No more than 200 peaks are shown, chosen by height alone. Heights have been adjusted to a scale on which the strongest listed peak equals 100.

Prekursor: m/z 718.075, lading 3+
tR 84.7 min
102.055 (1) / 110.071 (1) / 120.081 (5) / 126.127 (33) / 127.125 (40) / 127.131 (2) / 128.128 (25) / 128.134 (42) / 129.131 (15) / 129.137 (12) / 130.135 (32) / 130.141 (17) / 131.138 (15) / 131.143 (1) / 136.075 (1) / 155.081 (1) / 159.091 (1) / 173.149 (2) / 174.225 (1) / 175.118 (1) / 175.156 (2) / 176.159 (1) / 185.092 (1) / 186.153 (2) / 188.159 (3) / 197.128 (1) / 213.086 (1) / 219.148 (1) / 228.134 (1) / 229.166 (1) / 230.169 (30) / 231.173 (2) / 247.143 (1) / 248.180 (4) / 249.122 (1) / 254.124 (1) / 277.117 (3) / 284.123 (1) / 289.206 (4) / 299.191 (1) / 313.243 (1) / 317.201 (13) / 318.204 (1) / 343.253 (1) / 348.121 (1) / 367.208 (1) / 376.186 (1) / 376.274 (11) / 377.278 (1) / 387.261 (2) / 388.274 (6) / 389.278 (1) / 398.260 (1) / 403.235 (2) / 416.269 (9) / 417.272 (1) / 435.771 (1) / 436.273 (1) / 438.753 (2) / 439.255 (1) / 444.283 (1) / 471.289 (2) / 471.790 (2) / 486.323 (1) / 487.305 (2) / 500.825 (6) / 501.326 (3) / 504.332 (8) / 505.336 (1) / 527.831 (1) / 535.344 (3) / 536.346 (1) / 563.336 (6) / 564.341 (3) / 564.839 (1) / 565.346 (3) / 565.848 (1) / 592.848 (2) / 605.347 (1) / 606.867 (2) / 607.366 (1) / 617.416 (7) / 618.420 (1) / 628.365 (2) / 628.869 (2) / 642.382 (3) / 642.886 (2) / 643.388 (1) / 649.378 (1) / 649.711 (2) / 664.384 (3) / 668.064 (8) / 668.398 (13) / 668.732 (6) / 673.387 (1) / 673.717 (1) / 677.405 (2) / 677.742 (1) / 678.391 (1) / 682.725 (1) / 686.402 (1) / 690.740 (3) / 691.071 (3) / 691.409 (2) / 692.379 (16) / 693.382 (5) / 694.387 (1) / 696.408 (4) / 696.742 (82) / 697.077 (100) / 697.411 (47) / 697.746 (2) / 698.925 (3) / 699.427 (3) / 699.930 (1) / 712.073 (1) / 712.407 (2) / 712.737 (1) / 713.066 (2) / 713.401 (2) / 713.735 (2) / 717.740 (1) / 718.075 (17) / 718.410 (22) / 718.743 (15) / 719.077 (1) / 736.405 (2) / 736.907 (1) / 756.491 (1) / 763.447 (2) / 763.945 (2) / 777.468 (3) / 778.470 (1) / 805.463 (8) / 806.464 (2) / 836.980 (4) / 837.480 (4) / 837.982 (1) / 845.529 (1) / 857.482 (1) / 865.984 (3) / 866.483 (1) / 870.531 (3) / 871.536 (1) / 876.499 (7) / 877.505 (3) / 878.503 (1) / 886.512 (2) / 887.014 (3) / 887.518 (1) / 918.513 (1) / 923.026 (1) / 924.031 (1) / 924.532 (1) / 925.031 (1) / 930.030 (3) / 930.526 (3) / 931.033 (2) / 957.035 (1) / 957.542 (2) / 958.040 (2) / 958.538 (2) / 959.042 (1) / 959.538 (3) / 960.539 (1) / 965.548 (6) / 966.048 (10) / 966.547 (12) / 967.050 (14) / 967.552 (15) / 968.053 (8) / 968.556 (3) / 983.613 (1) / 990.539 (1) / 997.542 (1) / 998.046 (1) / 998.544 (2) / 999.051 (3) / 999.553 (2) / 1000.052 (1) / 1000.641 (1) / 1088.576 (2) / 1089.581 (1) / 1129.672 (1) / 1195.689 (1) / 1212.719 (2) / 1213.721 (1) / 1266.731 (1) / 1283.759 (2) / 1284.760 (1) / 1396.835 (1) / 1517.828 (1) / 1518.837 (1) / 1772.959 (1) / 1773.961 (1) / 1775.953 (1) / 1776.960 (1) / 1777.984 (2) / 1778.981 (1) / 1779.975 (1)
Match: [TMT6plex]-SVFEIAM[Oxidation]ELNRLQK[TMT6plex] [confident]
Chemical formula: C90[13C]8H164N22[15N]2O27S
Theoretical neutral mass: 2151.2128 Da
Explained intensity: 74%
Protein: Lipoamide acyltransferase component of branched-chain alpha-keto acid dehydrogenase complex, mitochondrial (Dbt, P53395)
Protein positions: 366-379
Species: Mus musculus
Observed mass: 2151.203 Da
Peak annotations:
102.055: E immonium
120.081: F immonium
126.127: reporter ion
127.125: reporter ion
127.131: reporter ion
128.128: reporter ion
128.134: reporter ion
129.131: reporter ion
129.137: reporter ion
130.135: reporter ion
130.141: reporter ion
131.138: reporter ion
131.143: reporter ion
230.169: tag ion
231.173: tag ion+i
289.206: a1
317.201: b1
318.204: b1+i
348.121: int(AM[Oxidation]E)
376.186: int(VFE)
376.274: y1
377.278: y1+i
387.261: y4^2
388.274: a2
389.278: a2+i
398.260: b2-H2O
416.269: b2
417.272: b2+i
435.771: y5-NH3^2
436.273: y5-NH3^2+i
444.283: y5^2
486.323: y2-H2O
487.305: y2-NH3
500.825: y6^2
501.326: y6^2+i
504.332: y2
505.336: y2+i
535.344: a3
536.346: a3+i
563.336: b3
564.341: b3+i
617.416: y3
618.420: y3+i
664.384: a4
692.379: b4
693.382: b4+i
694.387: b4+2i
696.742: p-CH4SO^3
697.077: p-CH4SO^3+i
697.411: p-CH4SO^3+2i
697.746: p-CH4SO^3+3i
712.073: p-H2O^3
712.407: p-NH3^3
712.737: p-NH3^3+i
718.075: p^3
718.410: p^3+i
718.743: p^3+2i
719.077: p^3+3i
756.491: y4-NH3
777.468: a5
778.470: a5+i
805.463: b5
806.464: b5+i
870.531: y5-NH3
871.536: y5-NH3+i
876.499: b6
877.505: b6+i
878.503: b6+2i
886.512: y13-CH4SO^2
887.014: y13-CH4SO^2+i
887.518: y13-CH4SO^2+2i
918.513: y13^2
959.538: b7-CH4SO
960.539: b7-CH4SO+i
983.613: y6-NH3
1000.641: y6
1088.576: b8-CH4SO
1089.581: b8-CH4SO+i
1212.719: y8-CH4SO
1213.721: y8-CH4SO+i
1283.759: y9-CH4SO
1284.760: y9-CH4SO+i
1396.835: y10-CH4SO

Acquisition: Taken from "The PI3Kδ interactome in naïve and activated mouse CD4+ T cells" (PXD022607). The material is from Mus musculus. Conditions of this sample: material: CD4+ T cell blasts; extract: streptavidin affinity purification; mixed: p110δ-AviTag vs control pull-down, unstimulated vs TCR-stimulated. Proteolytic enzyme: trypsin. Measured on Q Exactive Plus (HCD).